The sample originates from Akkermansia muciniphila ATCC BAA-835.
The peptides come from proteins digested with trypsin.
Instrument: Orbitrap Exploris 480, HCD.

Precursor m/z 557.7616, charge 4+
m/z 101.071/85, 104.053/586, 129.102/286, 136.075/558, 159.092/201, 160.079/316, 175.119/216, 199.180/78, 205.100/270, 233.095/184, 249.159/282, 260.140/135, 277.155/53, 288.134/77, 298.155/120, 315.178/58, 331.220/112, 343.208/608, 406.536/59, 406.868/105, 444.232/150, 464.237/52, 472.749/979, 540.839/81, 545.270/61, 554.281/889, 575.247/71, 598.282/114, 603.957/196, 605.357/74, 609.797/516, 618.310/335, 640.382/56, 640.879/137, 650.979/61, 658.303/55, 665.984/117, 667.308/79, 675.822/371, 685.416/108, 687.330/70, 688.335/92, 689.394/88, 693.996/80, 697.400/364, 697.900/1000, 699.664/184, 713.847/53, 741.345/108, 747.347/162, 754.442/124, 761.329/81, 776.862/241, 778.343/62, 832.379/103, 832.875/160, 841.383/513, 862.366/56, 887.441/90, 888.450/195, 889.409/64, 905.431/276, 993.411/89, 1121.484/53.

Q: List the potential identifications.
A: MTWKEAMDQYGSDKPERR
Estimated probability: 99%

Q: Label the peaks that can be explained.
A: 472.749 y8++ | 554.281 y9++ | 343.208 y5++ | 104.053 imm. M | 136.075 imm. Y | 609.797 y10-NH3++ | 841.383 y14++ | 675.822 y11++ | 618.310 y10++ | 905.431 y15++ | 205.100 a2 | 776.862 y13++ | 175.119 y1 | 159.092 imm. W | 603.957 y15+++ | 699.664 y17+++ | 233.095 b2 | 747.347 b6 | 832.875 y14-NH3++ | 260.140 internal-TW-CO | 665.984 y16+++ | 331.220 y2 | 685.416 y5 | 741.345 y12++ | 832.379 y14-H2O++ | 993.411 b8 | 101.071 imm. Q | 667.308 y11-NH3++ | 288.134 internal-TW | 545.270 y9-H2O++ | 658.303 b5-H2O | 1121.484 b9 | 464.237 y8-NH3++